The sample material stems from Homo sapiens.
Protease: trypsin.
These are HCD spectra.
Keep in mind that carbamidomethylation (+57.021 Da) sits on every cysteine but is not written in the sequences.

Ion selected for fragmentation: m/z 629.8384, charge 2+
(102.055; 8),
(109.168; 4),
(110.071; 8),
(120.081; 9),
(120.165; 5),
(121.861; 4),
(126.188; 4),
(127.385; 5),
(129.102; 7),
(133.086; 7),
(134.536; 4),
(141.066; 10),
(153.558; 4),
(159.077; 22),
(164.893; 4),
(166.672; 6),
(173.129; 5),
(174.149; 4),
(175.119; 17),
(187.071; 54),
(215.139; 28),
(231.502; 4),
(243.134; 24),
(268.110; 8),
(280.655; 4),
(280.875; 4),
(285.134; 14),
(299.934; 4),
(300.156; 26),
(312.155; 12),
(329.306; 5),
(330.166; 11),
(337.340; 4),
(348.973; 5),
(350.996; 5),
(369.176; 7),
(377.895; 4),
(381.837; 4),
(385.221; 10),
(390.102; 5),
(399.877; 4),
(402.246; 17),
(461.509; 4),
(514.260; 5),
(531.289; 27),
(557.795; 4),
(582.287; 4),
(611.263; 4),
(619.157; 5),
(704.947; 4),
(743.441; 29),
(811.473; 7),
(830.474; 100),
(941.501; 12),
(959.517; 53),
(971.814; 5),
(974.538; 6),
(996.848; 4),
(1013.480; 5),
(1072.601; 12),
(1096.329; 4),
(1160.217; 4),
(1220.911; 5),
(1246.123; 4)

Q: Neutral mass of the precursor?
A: 1257.662 Da, from (m/z − 1.00728) × 2.

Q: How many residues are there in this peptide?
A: It has 11 residues.

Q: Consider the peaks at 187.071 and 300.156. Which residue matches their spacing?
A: Subtraction gives 113.085, which matches the residue mass of leucine or isoleucine (L/I) (113.084).

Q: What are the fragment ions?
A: 175.12 y1+ +R, 402.25 y3+ +NI, 531.29 y4+ +E, 743.44 y6+ +IV, 830.47 y7+ +S, 959.52 y8+ +E, 1072.60 y9+ +L, 187.07 b2+ +GQ(deam), 300.16 b3+ +L, 385.22 y3-NH3+, 514.26 y4-NH3+, 941.50 y8-H2O+, 159.08 a2+, 215.14 int. Q(deam)L-CO, 243.13 int. Q(deam)L, 312.16 int. LES-H2O, 330.17 int. LES, 102.06 Imm-E

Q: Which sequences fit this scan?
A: {"GQ(deam)LESIVENIR": "firm"}

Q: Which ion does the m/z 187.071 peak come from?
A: Peak at m/z 187.071, assigned b2+: the first 2 residues (GQ), charge 1+.